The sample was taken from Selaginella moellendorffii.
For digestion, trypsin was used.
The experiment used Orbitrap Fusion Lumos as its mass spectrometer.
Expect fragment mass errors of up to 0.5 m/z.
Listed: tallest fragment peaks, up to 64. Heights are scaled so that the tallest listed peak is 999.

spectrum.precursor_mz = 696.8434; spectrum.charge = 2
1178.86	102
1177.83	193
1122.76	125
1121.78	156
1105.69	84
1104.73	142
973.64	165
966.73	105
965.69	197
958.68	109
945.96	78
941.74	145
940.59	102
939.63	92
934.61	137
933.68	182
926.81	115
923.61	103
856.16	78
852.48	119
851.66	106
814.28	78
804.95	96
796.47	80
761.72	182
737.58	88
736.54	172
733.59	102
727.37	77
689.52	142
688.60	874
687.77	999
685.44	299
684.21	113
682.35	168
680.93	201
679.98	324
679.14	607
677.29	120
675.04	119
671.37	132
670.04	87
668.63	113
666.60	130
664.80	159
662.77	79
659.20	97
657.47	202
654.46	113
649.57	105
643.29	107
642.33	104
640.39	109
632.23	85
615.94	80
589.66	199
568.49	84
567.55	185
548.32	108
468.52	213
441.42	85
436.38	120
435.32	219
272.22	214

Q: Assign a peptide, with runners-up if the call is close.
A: IGEQNDSTLYPR - 0.99

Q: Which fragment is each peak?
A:
687.77 p-18^2
435.32 y3
272.22 y2 or a3
657.47 b6
965.69 y8
736.54 y6
1121.78 b10
1122.76 b10 iso1
958.68 b9
640.39 b6-17 or y11^2
548.32 y4
851.66 y7
966.73 y8 iso1
649.57 y5
940.59 b9-18
737.58 y6 iso1
727.37 b7-17

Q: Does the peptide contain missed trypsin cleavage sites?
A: Zero missed sites.